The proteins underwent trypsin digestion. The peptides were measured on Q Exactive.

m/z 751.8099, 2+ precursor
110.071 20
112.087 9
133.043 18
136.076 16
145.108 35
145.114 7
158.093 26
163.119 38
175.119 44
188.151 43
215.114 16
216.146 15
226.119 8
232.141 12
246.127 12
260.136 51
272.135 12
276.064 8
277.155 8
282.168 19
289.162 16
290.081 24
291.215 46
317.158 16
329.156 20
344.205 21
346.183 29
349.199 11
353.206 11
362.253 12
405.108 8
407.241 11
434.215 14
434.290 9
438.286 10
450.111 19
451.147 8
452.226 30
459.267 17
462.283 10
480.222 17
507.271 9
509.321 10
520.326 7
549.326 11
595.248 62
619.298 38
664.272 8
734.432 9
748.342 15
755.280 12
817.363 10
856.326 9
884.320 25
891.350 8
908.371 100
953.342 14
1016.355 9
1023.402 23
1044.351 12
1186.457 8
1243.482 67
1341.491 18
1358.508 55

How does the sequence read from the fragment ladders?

With a charge of 2+, the precursor at m/z 751.8099 amounts to 1501.605 Da as a neutral molecule.

y ladder as read from the C-terminus, with water plus a proton (19.018) as the base:
y1 175.119: +156.101 = R
y2 232.141: +57.022 = G
y3 289.162: +57.021 = G
y4 346.183: +57.021 = G
y5 459.267: +113.084 = L/I
y6 619.298: +160.031 = C(+57.02)
y7 748.342: +129.044 = E
y8 908.371: +160.029 = C(+57.02)
y9 1023.402: +115.031 = D
y10 1186.457: +163.055 = Y
y11 1243.482: +57.025 = G
Intact peptide (MH+) less the final y ion: 259.13 = a gap consistent with D, after taking off the terminal +144.10

b series from the N-terminal end, starting value H+ (1.007):
b1 260.136: +259.129 = a gap consistent with D, after taking off the terminal +144.10
b2 317.158: +57.022 = G
b3 480.222: +163.064 = Y
b4 595.248: +115.026 = D
b5 755.280: +160.032 = C(+57.02)
b6 884.320: +129.040 = E
b7 1044.351: +160.031 = C(+57.02)

The steps fix [259.129 Da]GYDC[Carbamidomethyl]EC[Carbamidomethyl]LGGGR, where a mass stands for residues that they leave open. L is written for L/I.

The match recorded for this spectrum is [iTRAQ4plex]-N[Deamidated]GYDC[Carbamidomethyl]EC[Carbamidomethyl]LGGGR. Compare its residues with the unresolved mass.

259.129 Da is [iTRAQ4plex]-N[Deamidated], whose residues add up to 259.129.
Its calculated mass is 1501.605 Da, and the precursor gives 1501.605.

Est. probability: 99%
Assigned peaks:
immonium R-NH3 112.09
immonium C(cam) 133.04
immonium Y 136.08
intact tag 145.11
y(1)-NH3 158.09
y(1) 175.12
y(2)-NH3 215.11
y(2) 232.14
b(1) 260.14
y(3)-NH3 272.14
internal DC[Carbamidomethyl] 276.06
y(3) 289.16
internal C[Carbamidomethyl]E 290.08
b(2) 317.16
y(4)-NH3 329.16
y(4) 346.18
internal DC[Carbamidomethyl]E 405.11
internal C[Carbamidomethyl]EC[Carbamidomethyl] 450.11
a(3) 452.23
y(5) 459.27
b(3) 480.22
b(4) 595.25
y(6) 619.30
y(7) 748.34
b(5) 755.28
a(6) 856.33
b(6) 884.32
y(8)-NH3 891.35
y(8) 908.37
a(7) 1016.36
y(9) 1023.40
b(7) 1044.35
y(10) 1186.46
y(11) 1243.48